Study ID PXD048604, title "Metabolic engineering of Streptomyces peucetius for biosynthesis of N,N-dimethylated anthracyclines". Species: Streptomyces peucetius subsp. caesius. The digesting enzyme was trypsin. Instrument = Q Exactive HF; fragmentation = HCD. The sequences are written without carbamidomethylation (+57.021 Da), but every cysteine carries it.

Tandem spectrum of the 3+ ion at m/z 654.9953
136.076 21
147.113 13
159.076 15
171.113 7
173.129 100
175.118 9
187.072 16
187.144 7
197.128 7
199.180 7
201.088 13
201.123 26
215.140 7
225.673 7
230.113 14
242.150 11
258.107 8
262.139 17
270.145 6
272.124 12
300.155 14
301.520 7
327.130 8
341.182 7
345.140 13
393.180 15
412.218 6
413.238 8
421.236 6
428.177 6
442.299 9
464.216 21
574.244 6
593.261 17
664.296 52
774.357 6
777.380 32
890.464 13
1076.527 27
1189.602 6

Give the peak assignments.
147.113	y1
262.139	y2
393.180	y3
464.216	y4
593.261	y5
664.296	y6
777.380	y7
890.464	y8
1076.527	y10
1189.602	y11
201.123	b2
774.357	b8
270.145	b3-H2O
341.182	b4-H2O
412.218	b5-H2O
173.129	a2
159.076	internal SA
171.113	internal IG
187.072	internal AD
201.088	internal AE
230.113	internal TQ
242.150	internal QI
258.107	internal AAD
272.124	internal AEA
300.155	internal IGE
327.130	internal DTQ-H2O
345.140	internal DTQ
413.238	internal IGEL

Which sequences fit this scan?
- SISAADTQIGELIAEAMDK (prob. 0.99)

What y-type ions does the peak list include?
y1, y2, y3, y4, y5, y6, y7, y8, y10 and y11.

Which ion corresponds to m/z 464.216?
m/z 464.216 is identified as y4, representing the last 4 residues (AMDK), charge 1+.

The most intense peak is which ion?
m/z 173.129, ion a2, the first 2 residues (SI), charge 1+, minus CO.